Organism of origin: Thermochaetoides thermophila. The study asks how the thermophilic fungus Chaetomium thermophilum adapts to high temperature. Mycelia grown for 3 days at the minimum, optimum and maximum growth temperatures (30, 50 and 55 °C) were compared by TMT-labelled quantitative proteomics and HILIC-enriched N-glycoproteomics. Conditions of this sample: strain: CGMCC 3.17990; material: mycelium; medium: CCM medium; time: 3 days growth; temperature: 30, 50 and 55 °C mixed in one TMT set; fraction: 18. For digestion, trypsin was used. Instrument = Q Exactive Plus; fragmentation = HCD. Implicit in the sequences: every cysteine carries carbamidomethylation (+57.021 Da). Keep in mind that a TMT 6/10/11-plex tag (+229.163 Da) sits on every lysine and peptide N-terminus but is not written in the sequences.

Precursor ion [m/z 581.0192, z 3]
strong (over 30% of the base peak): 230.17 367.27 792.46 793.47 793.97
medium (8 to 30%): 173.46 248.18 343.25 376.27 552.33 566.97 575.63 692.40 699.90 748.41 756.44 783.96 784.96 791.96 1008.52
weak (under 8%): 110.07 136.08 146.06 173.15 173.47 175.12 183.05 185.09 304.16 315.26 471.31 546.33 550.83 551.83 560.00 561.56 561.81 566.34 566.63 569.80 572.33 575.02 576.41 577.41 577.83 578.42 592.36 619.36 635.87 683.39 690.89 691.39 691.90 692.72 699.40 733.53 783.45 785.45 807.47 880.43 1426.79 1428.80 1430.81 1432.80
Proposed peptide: LQSTSFDKK
Posterior probability: 0.99
PTMs: only the fixed ones; Molecular formula: C70[13C]12H136N15[15N]3O22; Theoretical neutral mass: 1740.0390 Da; Error: -1.9 ppm; Share of listed intensity explained: 25%; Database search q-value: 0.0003; Species: Chaetomium thermophilum; Precursor neutral mass: 1740.036 Da; Order not fixed by the main ion series: T4-D7
Fragment matches: 376.27 y1; 733.53 y2; 367.27 y2 2+; 592.36 y6 2+; 635.87 y7 2+; 699.90 y8 2+; 343.25 b1; 471.31 b2; 1008.52 b7; 683.39 b8 2+; 690.89 y8-H2O 2+; 691.39 y8-NH3 2+; 315.26 a1; 575.02 prec-H2O 3+; 230.17 tag ion